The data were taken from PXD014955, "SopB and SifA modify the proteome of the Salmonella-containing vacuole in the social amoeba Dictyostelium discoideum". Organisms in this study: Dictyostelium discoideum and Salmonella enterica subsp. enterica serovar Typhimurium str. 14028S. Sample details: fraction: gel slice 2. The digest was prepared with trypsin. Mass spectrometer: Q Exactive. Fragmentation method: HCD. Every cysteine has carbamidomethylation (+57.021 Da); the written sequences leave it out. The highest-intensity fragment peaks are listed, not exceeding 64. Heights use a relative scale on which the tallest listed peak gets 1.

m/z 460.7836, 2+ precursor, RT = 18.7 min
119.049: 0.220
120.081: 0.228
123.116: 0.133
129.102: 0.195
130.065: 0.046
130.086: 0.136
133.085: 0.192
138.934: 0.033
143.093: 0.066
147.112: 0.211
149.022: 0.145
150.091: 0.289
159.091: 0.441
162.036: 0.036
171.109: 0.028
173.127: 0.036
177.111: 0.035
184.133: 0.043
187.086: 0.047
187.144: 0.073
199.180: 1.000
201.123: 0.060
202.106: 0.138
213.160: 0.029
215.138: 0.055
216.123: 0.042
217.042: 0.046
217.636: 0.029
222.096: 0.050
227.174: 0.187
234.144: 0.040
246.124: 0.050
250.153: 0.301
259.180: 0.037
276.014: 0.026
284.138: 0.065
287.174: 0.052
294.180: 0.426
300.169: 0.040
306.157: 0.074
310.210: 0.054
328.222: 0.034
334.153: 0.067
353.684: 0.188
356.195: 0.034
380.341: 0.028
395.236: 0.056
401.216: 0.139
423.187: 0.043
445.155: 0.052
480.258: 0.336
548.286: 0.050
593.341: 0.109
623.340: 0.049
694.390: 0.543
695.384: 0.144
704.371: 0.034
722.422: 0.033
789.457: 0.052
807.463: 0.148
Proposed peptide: LLTLWFK
Chance of being right: 99%
Mods: none | Theoretical neutral mass: 919.5531 Da | Cleavages seen: 5 of 6 | Protein match: Serine/threonine-protein kinase tor (tor, Q86C65) | Location: 1714-1720 | Order not fixed by the main ion series: none
Peak identities:
- 120.081: imm F
- 129.102: y1-H2O
- 130.086: y1-NH3
- 147.112: y1
- 159.091: imm W
- 187.144: int(LT-CO)
- 199.180: a2
- 215.138: int(LT)
- 227.174: b2
- 294.180: y2
- 300.169: int(LW)
- 306.157: int(WF-CO)
- 310.210: b3-H2O
- 328.222: b3
- 334.153: int(WF)
- 395.236: y6-H2O^2+
- 401.216: int(TLW)
- 480.258: y3
- 548.286: int(TLWF)
- 593.341: y4
- 694.390: y5
- 789.457: y6-H2O